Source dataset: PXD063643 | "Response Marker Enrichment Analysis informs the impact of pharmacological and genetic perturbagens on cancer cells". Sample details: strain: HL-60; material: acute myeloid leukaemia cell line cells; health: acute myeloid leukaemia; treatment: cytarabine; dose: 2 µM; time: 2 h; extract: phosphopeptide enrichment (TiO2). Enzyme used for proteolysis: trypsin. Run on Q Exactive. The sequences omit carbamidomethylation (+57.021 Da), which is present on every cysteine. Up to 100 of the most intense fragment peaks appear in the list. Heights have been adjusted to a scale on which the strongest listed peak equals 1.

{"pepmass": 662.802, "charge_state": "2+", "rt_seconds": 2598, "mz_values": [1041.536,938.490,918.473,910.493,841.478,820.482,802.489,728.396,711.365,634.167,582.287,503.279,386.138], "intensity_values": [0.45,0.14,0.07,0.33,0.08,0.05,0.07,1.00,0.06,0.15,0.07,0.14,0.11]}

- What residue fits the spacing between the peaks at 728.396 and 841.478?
  A gap of 113.082 fits leucine or isoleucine (L/I), residue mass 113.084.

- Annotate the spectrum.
  503.279 y4; 728.396 y6; 841.478 y7; 711.365 y6-17; 910.493 y8-98; 1041.536 y9-98; 582.287 int. PQLNE

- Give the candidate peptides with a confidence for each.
  NAMS[+79.9663]LPQLNEK
Match probability: 99%
Could also be: none found